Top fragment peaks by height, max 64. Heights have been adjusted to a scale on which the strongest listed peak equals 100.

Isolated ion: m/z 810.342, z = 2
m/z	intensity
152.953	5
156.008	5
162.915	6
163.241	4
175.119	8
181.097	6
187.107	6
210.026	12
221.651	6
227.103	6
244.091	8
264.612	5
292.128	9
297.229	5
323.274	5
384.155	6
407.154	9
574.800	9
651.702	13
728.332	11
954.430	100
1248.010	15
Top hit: AGYQDMPEYENFR
Match probability: 90%
PTMs: none
Matched intensity: 59%
Bond coverage: 4 of 12
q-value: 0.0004
Precursor neutral mass: 1618.669 Da
Annotation: 954.430 (y7), 728.332 (y5), 407.154 (internal YQD), 292.128 (b3), 175.119 (y1), 244.091 (internal QD), 227.103 (internal PE)

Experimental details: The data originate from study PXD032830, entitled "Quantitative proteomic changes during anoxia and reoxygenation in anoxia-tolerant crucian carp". Experimental condition: organism: Carassius carassius. Enzymatic digestion was performed using trypsin. Data acquired on Q Exactive.